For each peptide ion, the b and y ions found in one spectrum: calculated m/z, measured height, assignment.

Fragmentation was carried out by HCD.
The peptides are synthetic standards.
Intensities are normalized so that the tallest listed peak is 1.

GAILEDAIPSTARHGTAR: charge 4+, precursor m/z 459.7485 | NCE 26
527.281 | 1.00 y10++
351.856 | 0.26 y10+++
676.855 | 0.14 y13++
478.755 | 0.09 y9++
741.376 | 0.09 y14++
619.342 | 0.06 y12++
670.341 | 0.06 b7
242.150 | 0.05 b3
583.823 | 0.04 y11++
435.239 | 0.03 y8++
532.281 | 0.02 y15+++
541.284 | 0.02 y5
599.304 | 0.02 b6
129.066 | 0.01 b2
355.234 | 0.01 b4
797.918 | 0.01 y15++

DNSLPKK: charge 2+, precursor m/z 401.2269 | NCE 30
372.261 | 1.00 y3
147.113 | 0.62 y1
572.377 | 0.47 y5
230.077 | 0.41 b2
485.345 | 0.19 y4
317.109 | 0.17 b3
275.208 | 0.14 y2
343.713 | 0.08 y6++

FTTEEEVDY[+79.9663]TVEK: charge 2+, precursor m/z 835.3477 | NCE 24
711.290 | 1.00 y11++
933.396 | 0.86 y7
834.328 | 0.82 y6
1191.482 | 0.80 y9
1062.439 | 0.72 y8
1421.572 | 0.44 y11
719.301 | 0.42 y5
1320.524 | 0.42 y10
249.123 | 0.34 b2
608.256 | 0.21 b5
479.214 | 0.19 b4
276.155 | 0.17 y2
737.299 | 0.15 b6
761.813 | 0.13 y12++

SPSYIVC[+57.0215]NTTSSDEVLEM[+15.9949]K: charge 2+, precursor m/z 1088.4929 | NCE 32
435.187 | 1.00 b4
548.271 | 0.89 b5
294.148 | 0.75 y2
185.092 | 0.65 b2
272.124 | 0.60 b3
536.275 | 0.57 y4
647.340 | 0.30 b6
423.191 | 0.27 y3
1154.525 | 0.19 y10
1369.615 | 0.19 y12
1529.646 | 0.19 y13
1628.714 | 0.19 y14
764.386 | 0.16 y6
147.113 | 0.14 y1